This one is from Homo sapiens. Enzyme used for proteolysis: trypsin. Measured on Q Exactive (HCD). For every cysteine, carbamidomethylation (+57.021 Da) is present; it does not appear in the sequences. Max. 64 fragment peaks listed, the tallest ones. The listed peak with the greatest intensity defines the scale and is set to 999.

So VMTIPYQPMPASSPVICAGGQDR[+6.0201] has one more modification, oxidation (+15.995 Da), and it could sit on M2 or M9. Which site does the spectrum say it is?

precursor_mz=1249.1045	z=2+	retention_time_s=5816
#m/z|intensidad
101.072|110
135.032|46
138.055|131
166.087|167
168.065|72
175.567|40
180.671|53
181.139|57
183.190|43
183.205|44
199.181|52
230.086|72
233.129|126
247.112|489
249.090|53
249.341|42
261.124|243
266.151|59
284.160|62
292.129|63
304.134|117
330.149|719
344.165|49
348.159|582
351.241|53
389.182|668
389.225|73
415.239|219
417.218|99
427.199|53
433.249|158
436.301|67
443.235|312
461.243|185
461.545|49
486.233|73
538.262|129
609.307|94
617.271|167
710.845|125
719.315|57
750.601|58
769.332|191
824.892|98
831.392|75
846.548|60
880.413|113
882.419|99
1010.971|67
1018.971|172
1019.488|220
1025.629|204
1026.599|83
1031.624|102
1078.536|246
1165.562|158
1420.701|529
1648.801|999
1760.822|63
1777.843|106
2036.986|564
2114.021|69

The peptide is VM[+15.9949]TIPYQPMPASSPVICAGGQDR[+6.0201]; the site is M2. For b3 at 348.159, y16 at 1648.801 and y19 at 2036.986, M2 gives a match and placement on M9 gives none.

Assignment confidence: 99%
Fragment ions:
- 101.07: imm. Q
- 181.14: y1
- 233.13: internal PY-CO
- 247.11: b2
- 249.09: internal M[+15.9949]T
- 261.12: internal PY
- 284.16: b3-CH4SO
- 292.13: internal YQ
- 330.15: b3-H2O
- 348.16: b3
- 389.18: internal PYQ
- 433.25: a4
- 443.24: b4-H2O
- 461.24: b4
- 486.23: internal PYQP
- 538.26: y5
- 609.31: y6
- 617.27: internal PYQPM
- 710.85: y14 2+
- 769.33: y7
- 824.89: y16 2+
- 831.39: b7-H2O
- 880.41: y17-NH3 2+
- 882.42: y8
- 1018.97: y19 2+
- 1078.54: y10
- 1165.56: y11
- 1420.70: y14
- 1648.80: y16
- 2036.99: y19